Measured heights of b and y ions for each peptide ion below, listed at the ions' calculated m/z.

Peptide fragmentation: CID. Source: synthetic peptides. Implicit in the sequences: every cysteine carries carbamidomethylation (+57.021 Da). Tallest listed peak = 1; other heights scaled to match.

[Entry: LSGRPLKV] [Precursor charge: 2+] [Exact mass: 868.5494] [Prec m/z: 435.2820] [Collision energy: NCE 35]
m/e;int;label
201.123;0.270;b(2)
228.663;0.010;y(4) 2+
246.181;0.140;y(2)
312.695;0.020;b(6) 2+
335.224;0.140;y(6) 2+
359.265;0.040;y(3)
376.742;1.000;b(7) 2+
378.740;0.550;y(7) 2+
414.246;0.210;b(4)
456.318;0.100;y(4)
511.299;0.050;b(5)
612.419;0.020;y(5)
624.383;0.630;b(6)
669.441;0.450;y(6)
752.478;0.200;b(7)
756.473;0.360;y(7)
END

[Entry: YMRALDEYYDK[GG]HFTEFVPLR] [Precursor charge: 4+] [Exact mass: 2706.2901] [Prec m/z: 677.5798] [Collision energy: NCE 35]
m/e;int;label
242.666;0.020;y(4) 2+
288.203;0.030;y(2)
295.111;0.040;b(2)
316.200;0.040;y(5) 2+
318.170;0.020;b(5) 2+
375.684;0.070;b(6) 2+
380.721;0.040;y(6) 2+
382.542;0.010;y(9) 3+
385.256;1.000;y(3)
431.245;0.050;y(7) 2+
440.205;0.050;b(7) 2+
451.212;0.080;b(3)
463.254;0.030;y(10) 3+
484.324;0.310;y(4)
501.597;0.050;y(11) 3+
504.779;0.070;y(8) 2+
521.570;0.040;b(11) 3+
522.249;0.220;b(4)
555.951;0.330;y(12) 3+
567.256;0.060;b(12) 3+
573.309;0.090;y(9) 2+
603.268;0.150;b(9) 2+
610.305;0.450;y(13) 3+
616.279;0.120;b(13) 3+
631.393;0.610;y(5)
635.333;0.180;b(5)
653.320;0.250;y(14) 3+
660.782;0.330;b(10) 2+
691.662;0.030;y(15) 3+
692.976;0.180;b(15) 3+
694.378;0.430;y(10) 2+
729.357;0.040;y(16) 3+
741.998;0.310;b(16) 3+
750.360;0.430;b(6)
751.891;0.490;y(11) 2+
760.435;0.510;y(6)
775.021;0.430;b(17) 3+
781.851;0.040;b(11) 2+
805.069;0.190;y(18) 3+
807.372;0.040;b(18) 3+
833.423;0.600;y(12) 2+
845.067;0.060;b(19) 3+
848.750;0.050;y(19) 3+
850.380;0.260;b(12) 2+
861.483;0.270;y(7)
879.403;0.550;b(7)
914.954;0.300;y(13) 2+
923.914;0.180;b(13) 2+
974.438;0.140;b(14) 2+
979.476;0.040;y(14) 2+
1008.551;0.060;y(8)
1036.989;0.050;y(15) 2+
1038.960;0.070;b(15) 2+
1042.466;0.300;b(8)
1093.531;0.020;y(16) 2+
1112.494;0.090;b(16) 2+
1145.610;0.020;y(9)
1162.028;0.070;b(17) 2+
1205.530;0.030;b(9)
1207.100;0.010;y(18) 2+
1320.557;0.040;b(10)
END

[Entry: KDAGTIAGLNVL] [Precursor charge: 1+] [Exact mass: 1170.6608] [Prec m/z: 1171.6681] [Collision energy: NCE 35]
m/e;int;label
458.297;0.010;y(4)
473.235;0.010;b(5)
586.356;0.130;y(6)
657.357;0.130;b(7)
699.440;0.060;y(7)
714.378;0.050;b(8)
800.488;0.020;y(8)
827.462;0.340;b(9)
928.546;0.030;y(10)
941.505;0.220;b(10)
1040.573;1.000;b(11)
1043.573;0.020;y(11)
END

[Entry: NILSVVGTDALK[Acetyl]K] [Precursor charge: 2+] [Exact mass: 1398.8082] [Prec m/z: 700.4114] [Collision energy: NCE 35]
m/e;int;label
228.134;0.070;b(2)
317.218;0.560;y(2)
341.218;0.150;b(3)
359.211;0.010;y(6) 2+
428.250;0.070;b(4)
430.302;0.190;y(3)
486.790;0.020;y(9) 2+
501.340;0.110;y(4)
527.319;0.140;b(5)
530.306;0.030;y(10) 2+
586.848;0.180;y(11) 2+
616.366;0.260;y(5)
626.387;0.510;b(6)
627.359;0.260;b(12) 2+
643.390;0.070;y(12) 2+
683.409;0.450;b(7)
717.414;0.210;y(6)
774.436;1.000;y(7)
784.456;0.100;b(8)
873.504;0.700;y(8)
899.483;0.090;b(9)
970.520;0.150;b(10)
972.572;0.150;y(9)
1059.604;0.300;y(10)
1083.604;0.550;b(11)
1172.688;0.240;y(11)
1253.710;0.040;b(12)
END

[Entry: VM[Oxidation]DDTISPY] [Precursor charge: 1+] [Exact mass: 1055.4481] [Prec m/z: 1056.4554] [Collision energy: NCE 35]
m/e;int;label
362.138;0.060;b(3)
366.166;0.060;y(3)
477.165;0.200;b(4)
479.250;0.060;y(4)
578.213;0.090;b(5)
580.298;0.020;y(5)
691.297;1.000;b(6)
695.325;0.020;y(6)
778.329;0.920;b(7)
810.352;0.030;y(7)
875.382;0.190;b(8)
END